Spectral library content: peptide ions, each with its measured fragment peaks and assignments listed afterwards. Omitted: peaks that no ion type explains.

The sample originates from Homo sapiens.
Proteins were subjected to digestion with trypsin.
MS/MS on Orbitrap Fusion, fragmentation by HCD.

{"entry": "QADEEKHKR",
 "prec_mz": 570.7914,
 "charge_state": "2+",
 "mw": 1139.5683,
 "peak_list": [[84.045,19,"Imm-E-18"],[102.055,24,"Imm-E"],[172.107,27,"a2"],[175.119,158,"y1"],[182.093,32,"b2-18"],[183.076,21,"b2-17"],[200.103,28,"b2"],[297.118,28,"b3-18"],[298.103,29,"b3-17"],[303.213,61,"y2"],[349.209,24,"y5^2"],[404.724,49,"y6-18^2"],[413.728,26,"y6^2"],[440.271,119,"y3"],[471.243,34,"y7^2"],[506.766,37,"y8^2"],[561.785,463,"prec-18^2"],[562.280,999,"prec-17^2"],[568.365,72,"y4"],[697.406,60,"y5"],[826.445,44,"y6"],[941.480,102,"y7"],[949.428,25,"b8-17"]]}
Reliability: 0.99

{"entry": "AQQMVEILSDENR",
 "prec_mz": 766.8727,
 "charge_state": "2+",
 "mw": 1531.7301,
 "peak_list": [[175.119,153,"y1"],[183.076,186,"b2-17"],[200.103,445,"b2"],[229.118,73,"internal-VE"],[257.125,65,"internal-QQ"],[260.107,102,"internal-QM"],[289.163,113,"y2"],[311.137,99,"b3-17"],[328.162,475,"b3"],[359.176,66,"internal-QMV"],[418.204,212,"y3"],[459.202,164,"b4"],[533.230,93,"y4"],[558.267,75,"b5"],[620.262,479,"y5"],[658.320,163,"y11-18^2"],[722.348,64,"y12-18^2"],[733.347,586,"y6"],[846.430,495,"y7"],[957.459,118,"y8-18"],[975.473,999,"y8"],[1074.541,740,"y9"],[1205.581,574,"y10"],[1316.617,162,"y11-17"],[1333.642,375,"y11"]]}
Reliability: 0.99

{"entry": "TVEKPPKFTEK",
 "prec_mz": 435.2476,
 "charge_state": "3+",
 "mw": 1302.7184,
 "peak_list": [[102.055,49,"Imm-E"],[120.081,68,"Imm-F"],[129.102,901,"y1-18"],[130.086,101,"y1-17"],[147.112,160,"y1"],[173.128,999,"a2"],[201.123,193,"b2"],[258.145,58,"y2-18"],[323.208,92,"internal-KPP"],[377.202,58,"y3"],[423.738,337,"y7^2"],[487.789,75,"y8^2"],[524.274,75,"y4"],[543.301,126,"y9-18^2"],[552.307,74,"y9^2"],[601.837,57,"y10^2"],[700.364,143,"internal-PPKFTE"],[749.421,155,"y6"],[828.461,63,"y7-18"],[846.470,682,"y7"]]}
Reliability: 0.99